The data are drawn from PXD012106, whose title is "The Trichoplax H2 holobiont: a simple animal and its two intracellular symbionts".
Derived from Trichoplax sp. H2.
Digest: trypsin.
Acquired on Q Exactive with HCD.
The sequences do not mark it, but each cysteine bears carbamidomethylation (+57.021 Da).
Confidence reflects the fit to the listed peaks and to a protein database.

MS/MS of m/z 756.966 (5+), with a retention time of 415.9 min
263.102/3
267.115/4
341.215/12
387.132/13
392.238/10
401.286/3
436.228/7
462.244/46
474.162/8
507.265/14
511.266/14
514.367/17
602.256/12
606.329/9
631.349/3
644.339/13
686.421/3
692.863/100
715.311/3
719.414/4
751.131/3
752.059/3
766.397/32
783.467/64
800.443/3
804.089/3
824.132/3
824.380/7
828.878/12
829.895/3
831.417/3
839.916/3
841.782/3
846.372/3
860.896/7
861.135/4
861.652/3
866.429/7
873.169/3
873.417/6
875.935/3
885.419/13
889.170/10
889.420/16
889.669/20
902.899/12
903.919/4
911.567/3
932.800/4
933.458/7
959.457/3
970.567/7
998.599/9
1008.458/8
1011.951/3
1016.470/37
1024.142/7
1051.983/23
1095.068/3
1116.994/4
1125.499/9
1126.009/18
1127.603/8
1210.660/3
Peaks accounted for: 401.286 is y(3) +IIR, 514.367 is y(4) +I, 686.421 is y(6) +GD, 783.467 is y(7) +P, 392.238 is y(7)++, 911.567 is y(8) +K, 998.599 is y(9) +S, 644.339 is y(11)++ +CE, 692.863 is y(12)++ +P, 462.244 is y(12)+++, 766.397 is y(13)++ +F, 511.266 is y(13)+++, 839.916 is y(14)++ +M(+15.99), 341.215 is b(3) +NIL, 828.878 is b(14)++, 885.419 is b(15)++ +I, 1016.470 is b(17)++ +FD, 1051.983 is b(18)++ +A, 1125.499 is b(19)++ +M(+15.99), 866.429 is y(15)-H2O++, 1116.994 is b(19)-NH3++, 263.102 is int. FD, 387.132 is int. PCE, 474.162 is int. PCES, 602.256 is int. PCESK, 1126.009 is b(19)++ M+1
Call: NILFSHLDDNERSDIFDAM(+15.99)FPCESKPGDIIIR
Est. probability: 90%
Theoretical neutral mass: 3779.7923 Da